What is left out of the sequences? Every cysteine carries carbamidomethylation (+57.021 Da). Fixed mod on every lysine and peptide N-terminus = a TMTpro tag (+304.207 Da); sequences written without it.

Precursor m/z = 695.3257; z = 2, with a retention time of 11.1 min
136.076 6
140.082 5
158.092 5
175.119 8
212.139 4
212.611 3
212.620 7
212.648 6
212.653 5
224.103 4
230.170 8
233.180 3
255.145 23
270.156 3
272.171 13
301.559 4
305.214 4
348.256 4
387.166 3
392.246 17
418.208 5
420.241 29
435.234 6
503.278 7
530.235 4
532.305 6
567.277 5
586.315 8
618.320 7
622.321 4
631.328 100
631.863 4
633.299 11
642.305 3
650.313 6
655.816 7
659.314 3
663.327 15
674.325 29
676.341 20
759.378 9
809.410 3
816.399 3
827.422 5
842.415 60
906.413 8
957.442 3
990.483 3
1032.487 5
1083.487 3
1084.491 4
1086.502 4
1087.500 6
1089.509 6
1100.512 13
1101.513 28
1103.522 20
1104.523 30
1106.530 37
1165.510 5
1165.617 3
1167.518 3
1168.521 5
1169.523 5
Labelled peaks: 136.076 -> immonium Y, 158.092 -> y1-NH3, 175.119 -> y1, 255.145 -> y2-NH3, 272.171 -> y2, 305.214 -> whole tag, 392.246 -> a1, 418.208 -> y3-NH3, 420.241 -> b1, 435.234 -> y3, 503.278 -> b2-CH4SO, 567.277 -> b2, 650.313 -> b3-CH4SO, 659.314 -> y6-NH3, 663.327 -> precursor-CH4SO++, 676.341 -> y6, 759.378 -> y7-CH4SO, 906.413 -> y8-CH4SO
Peptide matches:
1) DM(ox)M(ox)PGSYPR | 0.99
Theoretical neutral mass: 1388.6389 Da
Error: -1.5 ppm
Cleavages seen: 6 of 8
Protein: NADH dehydrogenase [ubiquinone] 1 beta subcomplex subunit 8, mitochondrial (Ndufb8, B2RYS8)
Position in protein: 35-43
Taxon: Rattus norvegicus
Measured neutral mass: 1388.637 Da

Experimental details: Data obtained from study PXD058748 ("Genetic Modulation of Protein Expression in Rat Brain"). Species: Rattus norvegicus. Experimental condition: material: whole brain. The digestion used trypsin. The peptide ions were fragmented by HCD; the mass spectrometer was Orbitrap Fusion.